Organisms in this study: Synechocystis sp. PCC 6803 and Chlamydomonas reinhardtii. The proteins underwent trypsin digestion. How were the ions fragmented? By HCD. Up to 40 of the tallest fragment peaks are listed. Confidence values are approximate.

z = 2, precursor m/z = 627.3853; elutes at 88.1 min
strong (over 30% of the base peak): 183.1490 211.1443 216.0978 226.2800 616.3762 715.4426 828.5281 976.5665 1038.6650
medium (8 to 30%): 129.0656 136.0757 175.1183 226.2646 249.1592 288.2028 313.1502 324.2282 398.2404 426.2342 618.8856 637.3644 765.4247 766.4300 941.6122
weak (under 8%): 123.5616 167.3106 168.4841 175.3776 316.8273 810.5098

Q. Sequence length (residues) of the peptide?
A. Peptide length = 11 residues.

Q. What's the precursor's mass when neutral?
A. The expression (m/z − 1.00728) × 2 evaluates to 1252.756 Da.

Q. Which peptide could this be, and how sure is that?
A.
  TNPLLVSQLLR: 0.99

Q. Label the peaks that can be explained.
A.
- y1+, 175.12
- y2+, 288.20
- y5+, 616.38
- y6+, 715.44
- y7+, 828.53
- y8+, 941.61
- y9+, 1038.67
- b2+, 216.10
- b3+, 313.15
- b4+, 426.23
- a4+, 398.24
- internal-PL-CO, 183.15
- internal-PL, 211.14
- internal-PLL, 324.23

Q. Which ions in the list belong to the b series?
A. b2, b3 and b4.

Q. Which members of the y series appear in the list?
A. y1, y2, y5, y6, y7, y8 and y9.